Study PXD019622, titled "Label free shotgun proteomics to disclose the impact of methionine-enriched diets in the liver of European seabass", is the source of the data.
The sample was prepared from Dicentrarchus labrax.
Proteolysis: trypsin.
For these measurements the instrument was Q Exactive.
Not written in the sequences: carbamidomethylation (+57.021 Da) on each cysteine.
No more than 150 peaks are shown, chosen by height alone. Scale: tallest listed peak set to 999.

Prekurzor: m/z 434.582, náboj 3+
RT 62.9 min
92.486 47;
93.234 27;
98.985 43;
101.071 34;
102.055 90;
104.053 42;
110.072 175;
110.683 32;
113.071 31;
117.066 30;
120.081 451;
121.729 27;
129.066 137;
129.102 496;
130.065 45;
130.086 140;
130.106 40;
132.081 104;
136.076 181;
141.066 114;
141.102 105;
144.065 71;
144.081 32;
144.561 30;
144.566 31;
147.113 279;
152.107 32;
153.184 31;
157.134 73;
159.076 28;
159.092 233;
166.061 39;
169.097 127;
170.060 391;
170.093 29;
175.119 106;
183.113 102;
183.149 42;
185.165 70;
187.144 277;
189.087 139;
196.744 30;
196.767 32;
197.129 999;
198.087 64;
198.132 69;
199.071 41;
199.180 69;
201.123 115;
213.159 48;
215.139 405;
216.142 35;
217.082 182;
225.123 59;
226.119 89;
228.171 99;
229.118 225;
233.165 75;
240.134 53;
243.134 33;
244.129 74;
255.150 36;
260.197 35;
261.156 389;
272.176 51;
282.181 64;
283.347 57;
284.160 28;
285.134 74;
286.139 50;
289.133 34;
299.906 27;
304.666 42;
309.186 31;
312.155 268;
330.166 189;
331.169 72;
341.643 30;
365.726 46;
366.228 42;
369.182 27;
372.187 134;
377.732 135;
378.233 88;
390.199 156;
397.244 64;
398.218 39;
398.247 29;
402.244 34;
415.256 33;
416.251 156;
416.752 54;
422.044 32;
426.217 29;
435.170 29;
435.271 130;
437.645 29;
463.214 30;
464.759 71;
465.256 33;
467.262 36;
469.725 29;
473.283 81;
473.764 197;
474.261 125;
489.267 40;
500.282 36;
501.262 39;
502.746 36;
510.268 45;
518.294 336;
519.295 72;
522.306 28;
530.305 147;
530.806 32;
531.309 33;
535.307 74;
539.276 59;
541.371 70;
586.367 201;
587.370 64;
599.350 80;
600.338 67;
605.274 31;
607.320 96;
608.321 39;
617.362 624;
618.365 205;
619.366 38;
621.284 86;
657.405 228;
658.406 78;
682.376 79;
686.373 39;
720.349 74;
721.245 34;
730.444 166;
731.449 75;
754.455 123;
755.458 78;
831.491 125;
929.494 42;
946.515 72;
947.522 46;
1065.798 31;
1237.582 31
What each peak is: 147.113 -> y1+, 261.156 -> y2+, 390.199 -> y3+, 518.294 -> y4+, 617.362 -> y5+, 309.186 -> y5++, 730.444 -> y6+, 365.726 -> y6++, 831.491 -> y7+, 416.251 -> y7++, 946.515 -> y8+, 473.764 -> y8++, 530.305 -> y9++, 243.134 -> b2+, 129.102 -> y1-H2O+, 130.086 -> y1-NH3+, 244.129 -> y2-NH3+, 372.187 -> y3-H2O+, 500.282 -> y4-H2O+, 501.262 -> y4-NH3+, 599.350 -> y5-H2O+, 600.338 -> y5-NH3+, 929.494 -> y8-NH3+, 464.759 -> y8-H2O++, 225.123 -> b2-H2O+, 102.055 -> a1+, 215.139 -> a2+, 312.155 -> internal LDT-H2O, 330.166 -> internal LDT, 130.106 -> y1-H2O+ isotope, 216.142 -> a2+ isotope, 331.169 -> internal LDT isotope, 366.228 -> y6++ isotope, 416.752 -> y7++ isotope, 519.295 -> y4+ isotope, 530.806 -> y9++ isotope, 531.309 -> y9++ 2nd isotope, 618.365 -> y5+ isotope, 619.366 -> y5+ 2nd isotope, 731.449 -> y6+ isotope, 947.522 -> y8+ isotope
Assignment: ELLDTIVKENK, 0.99
Elemental formula: C57H100N14O20 | Calculated mass: 1300.7238 Da | Share of listed intensity explained: 39% | Cleavages seen: 9 of 10 | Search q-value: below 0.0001 | Protein match: Histidine ammonia-lyase (hal, A0A8C4IDN4) | Organism: Dicentrarchus labrax | Residues whose order the peaks leave open: E1-L2